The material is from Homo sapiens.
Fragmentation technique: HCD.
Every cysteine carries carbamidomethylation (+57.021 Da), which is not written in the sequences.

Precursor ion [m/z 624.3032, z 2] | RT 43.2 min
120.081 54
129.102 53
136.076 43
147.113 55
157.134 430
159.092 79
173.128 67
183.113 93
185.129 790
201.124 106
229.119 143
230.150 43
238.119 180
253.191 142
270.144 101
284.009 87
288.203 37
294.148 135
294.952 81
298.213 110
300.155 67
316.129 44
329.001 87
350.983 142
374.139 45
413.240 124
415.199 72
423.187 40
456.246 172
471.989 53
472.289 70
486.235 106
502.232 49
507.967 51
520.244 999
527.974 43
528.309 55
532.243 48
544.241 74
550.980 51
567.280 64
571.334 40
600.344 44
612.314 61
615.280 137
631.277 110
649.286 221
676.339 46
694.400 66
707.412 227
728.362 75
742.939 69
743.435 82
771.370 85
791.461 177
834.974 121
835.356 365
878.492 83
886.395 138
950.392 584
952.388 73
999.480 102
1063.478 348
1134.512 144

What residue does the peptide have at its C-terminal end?
Lysine (K).

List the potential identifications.
IAIDWEPEM(+15.99)K (99%)

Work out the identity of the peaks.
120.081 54 unassigned
129.102 53 y1-H2O
136.076 43 unassigned
147.113 55 y1
157.134 430 a2
159.092 79 Imm-W
173.128 67 unassigned
183.113 93 unassigned
185.129 790 b2
201.124 106 int(ID-CO)
229.119 143 int(ID)
230.150 43 y2-CH4SO
238.119 180 unassigned
253.191 142 unassigned
270.144 101 unassigned
284.009 87 unassigned
288.203 37 unassigned
294.148 135 y2
294.952 81 unassigned
298.213 110 b3
300.155 67 int(AID)
316.129 44 int(WE)
329.001 87 unassigned
350.983 142 unassigned
374.139 45 int(PEM(+15.99))
413.240 124 b4
415.199 72 int(IDW)
423.187 40 y3
456.246 172 y4-CH4SO
471.989 53 unassigned
472.289 70 unassigned
486.235 106 int(AIDW)
502.232 49 y4-H2O
507.967 51 unassigned
520.244 999 y4
527.974 43 unassigned
528.309 55 unassigned
532.243 48 y8(2+)
544.241 74 int(IDWE)
550.980 51 unassigned
567.280 64 unassigned
571.334 40 unassigned
600.344 44 unassigned
612.314 61 unassigned
615.280 137 unassigned
631.277 110 y5-H2O
649.286 221 y5
676.339 46 unassigned
694.400 66 unassigned
707.412 227 unassigned
728.362 75 b6
742.939 69 unassigned
743.435 82 unassigned
771.370 85 y6-CH4SO
791.461 177 unassigned
834.974 121 unassigned
835.356 365 unassigned
878.492 83 unassigned
886.395 138 y7-CH4SO
950.392 584 y7
952.388 73 unassigned
999.480 102 y8-CH4SO
1063.478 348 y8
1134.512 144 y9

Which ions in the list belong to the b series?
b2, b3, b4 and b6.

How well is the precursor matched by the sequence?
Theory gives m/z 624.3025; the error is then +1.2 ppm.

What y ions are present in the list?
y1, y2, y3, y4, y5, y7, y8 and y9.